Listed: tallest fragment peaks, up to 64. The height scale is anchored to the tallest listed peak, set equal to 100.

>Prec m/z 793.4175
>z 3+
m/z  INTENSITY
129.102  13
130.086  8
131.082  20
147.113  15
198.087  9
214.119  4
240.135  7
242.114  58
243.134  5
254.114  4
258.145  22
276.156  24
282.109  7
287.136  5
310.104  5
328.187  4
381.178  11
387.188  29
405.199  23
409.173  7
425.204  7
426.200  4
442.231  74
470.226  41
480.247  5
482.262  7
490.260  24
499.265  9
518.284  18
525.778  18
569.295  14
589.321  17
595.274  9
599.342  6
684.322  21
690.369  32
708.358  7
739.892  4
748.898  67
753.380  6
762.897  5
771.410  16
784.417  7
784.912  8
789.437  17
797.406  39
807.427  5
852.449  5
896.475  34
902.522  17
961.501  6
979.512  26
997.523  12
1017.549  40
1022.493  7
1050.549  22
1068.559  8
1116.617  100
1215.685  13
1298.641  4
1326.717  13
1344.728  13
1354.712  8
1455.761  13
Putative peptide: TWLEGAKTM(ox)EVVDLVTAIEEK - likely, 80%; or TW(ox)LEGAKTMEVVDLVTAIEEK - long shot, 10%
Positional isomers that this scan does not fully resolve.
Peak assignments for the first candidate: 129.102 [y1-H2O], 130.086 [y1-NH3], 147.113 [y1], 243.134 [internal-LE], 258.145 [y2-H2O], 276.156 [y2], 328.187 [internal-EVV], 387.188 [y3-H2O], 405.199 [y3], 518.284 [y4], 589.321 [y5], 599.342 [y11-H2O^2+], 690.369 [y6], 789.437 [y7], 852.449 [y15-NH3^2+], 896.475 [y16^2+], 902.522 [y8], 1017.549 [y9], 1116.617 [y10], 1215.685 [y11], 1326.717 [y12-H2O], 1344.728 [y12]

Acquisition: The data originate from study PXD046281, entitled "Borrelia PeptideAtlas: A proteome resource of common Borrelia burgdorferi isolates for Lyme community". The biological material was derived from Borreliella burgdorferi.